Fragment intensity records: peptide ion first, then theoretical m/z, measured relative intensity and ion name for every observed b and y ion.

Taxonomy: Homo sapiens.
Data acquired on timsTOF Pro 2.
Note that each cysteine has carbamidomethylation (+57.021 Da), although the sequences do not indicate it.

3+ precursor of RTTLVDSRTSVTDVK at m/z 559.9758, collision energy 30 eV
246.181  221 (y2+)
361.208  70 (y3+)
387.211  8 (b7++)
462.256  59 (y4+)
472.288  82 (b4+)
496.772  399 (y9++)
554.286  63 (y10++)
559.302  129 (b10++)
561.324  170 (y5+)
571.356  53 (b5+)
608.836  65 (b11++)
659.360  84 (b12++)
660.362  96 (y12++)
686.383  485 (b6+)
710.886  84 (y13++)
716.873  1000 (b13++)
749.404  98 (y7+)
761.410  76 (y14++)
766.407  164 (b14++)

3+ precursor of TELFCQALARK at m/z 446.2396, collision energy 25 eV
231.098  170 (b2+)
423.734  943 (y7++)
487.335  629 (y4+)
491.250  503 (b4+)
497.269  1000 (y8++)
553.811  975 (y9++)
558.372  478 (y5+)
686.431  528 (y6+)
846.461  579 (y7+)
850.376  333 (b7+)

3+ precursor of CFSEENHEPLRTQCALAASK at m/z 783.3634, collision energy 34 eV
234.145  614 (y2+)
395.138  562 (b3+)
524.181  494 (b4+)
560.340  568 (y6+)
653.224  636 (b5+)
658.361  659 (y12++)
722.882  608 (y13++)
767.266  1000 (b6+)
791.412  733 (y14++)
904.325  511 (b7+)
912.955  511 (y16++)
930.394  307 (b15++)
949.477  580 (y9+)
977.476  295 (y17++)
986.936  278 (b16++)
1020.992  568 (y18++)
1022.454  472 (b17++)
1033.368  239 (b8+)
1057.973  551 (b18++)
1101.489  528 (b19++)
1628.712  51 (b13+)

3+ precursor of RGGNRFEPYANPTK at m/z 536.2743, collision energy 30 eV
248.160  48 (y2+)
271.151  43 (b3+)
344.686  66 (b6++)
345.213  114 (y3+)
385.194  74 (b4+)
395.708  64 (y7++)
409.207  114 (b7++)
457.733  67 (b8++)
459.256  55 (y4+)
530.293  80 (y5+)
539.265  246 (b9++)
541.295  6 (b5+)
574.783  399 (b10++)
631.805  1000 (b11++)
680.331  53 (b12++)
688.364  32 (b6+)
693.357  40 (y6+)
697.347  66 (y12++)
725.857  121 (y13++)
730.855  123 (b13++)
790.409  172 (y7+)
817.406  60 (b7+)
919.452  30 (y8+)
1066.520  32 (y9+)
1077.522  31 (b9+)
1148.560  47 (b10+)

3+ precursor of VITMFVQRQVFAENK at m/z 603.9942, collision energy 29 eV
213.160  232 (b2+)
261.156  234 (y2+)
314.207  250 (b3+)
390.198  18 (y3+)
445.248  184 (b4+)
461.235  150 (y4+)
552.305  226 (b9++)
560.299  297 (y9++)
608.304  477 (y5+)
609.833  337 (y10++)
683.367  301 (y11++)
691.385  180 (b6+)
707.372  212 (y6+)
748.888  117 (y12++)
799.411  1000 (y13++)
835.431  55 (y7+)
855.953  303 (y14++)
1119.591  89 (y9+)

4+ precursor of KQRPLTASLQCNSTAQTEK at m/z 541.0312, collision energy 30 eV
257.161  724 (b2+)
377.203  888 (y3+)
441.761  800 (b8++)
498.303  776 (b9++)
505.262  306 (y4+)
562.333  724 (b10++)
576.299  994 (y5+)
642.348  653 (b11++)
677.346  1000 (y6+)
724.446  577 (b6+)
764.378  565 (y7+)
878.421  53 (y8+)
995.600  153 (b9+)
1038.452  323 (y9+)